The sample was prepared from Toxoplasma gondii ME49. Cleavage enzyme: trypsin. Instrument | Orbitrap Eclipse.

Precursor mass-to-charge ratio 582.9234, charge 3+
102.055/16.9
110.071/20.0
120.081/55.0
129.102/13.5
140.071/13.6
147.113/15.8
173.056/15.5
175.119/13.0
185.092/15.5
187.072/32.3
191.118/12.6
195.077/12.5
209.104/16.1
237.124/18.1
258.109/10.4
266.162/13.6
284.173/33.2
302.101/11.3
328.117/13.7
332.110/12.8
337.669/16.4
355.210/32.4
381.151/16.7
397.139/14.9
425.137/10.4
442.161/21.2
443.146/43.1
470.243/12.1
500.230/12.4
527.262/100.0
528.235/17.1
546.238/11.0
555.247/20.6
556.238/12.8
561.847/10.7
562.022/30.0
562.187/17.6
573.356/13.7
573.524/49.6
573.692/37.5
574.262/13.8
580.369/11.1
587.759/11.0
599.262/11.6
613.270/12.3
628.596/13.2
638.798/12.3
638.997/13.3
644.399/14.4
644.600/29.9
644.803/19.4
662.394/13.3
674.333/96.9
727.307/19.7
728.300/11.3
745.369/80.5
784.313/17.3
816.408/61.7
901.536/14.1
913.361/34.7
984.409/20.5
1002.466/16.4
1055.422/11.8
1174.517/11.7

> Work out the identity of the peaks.
147.11: y(1) | 284.17: y(2) | 355.21: y(3) | 470.24: y(4) | 527.26: y(5) | 674.33: y(6) | 337.67: y(6)(2+) | 745.37: y(7) | 816.41: y(8) | 1002.47: y(10) | 1174.52: y(12) | 587.76: y(12)(2+) | 129.10: y(1)-H2O | 266.16: y(2)-H2O | 328.12: b(3)-NH3 | 442.16: b(4)-H2O | 443.15: b(4)-NH3 | 555.25: b(5)-H2O | 556.24: b(5)-NH3 | 727.31: b(7)-H2O | 784.31: b(8)-H2O | 913.36: b(9)-H2O | 984.41: b(10)-H2O | 1055.42: b(11)-H2O | 173.06: int. GD | 187.07: int. GE | 209.10: int. AH | 258.11: int. GEA | 302.10: int. DGE | 332.11: int. TDD | 381.15: int. GDAH | 102.06: Imm-E | 110.07: Imm-H | 120.08: Imm-F

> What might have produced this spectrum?
QTDDLGDGEAAFGDAHK (99%)

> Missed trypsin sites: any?
No missed sites.

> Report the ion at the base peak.
At m/z 527.262 the ion is y(5), which denotes the last 5 residues (GDAHK), charge 1+.

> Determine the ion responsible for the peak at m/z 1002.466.
For m/z 1002.466, the assignment is y(10): the last 10 residues (GEAAFGDAHK), charge 1+.

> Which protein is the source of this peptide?
SWI2/SNF2 Brahma-like putative (TGME49_320300, A0A125YUI6), residues 597 to 613.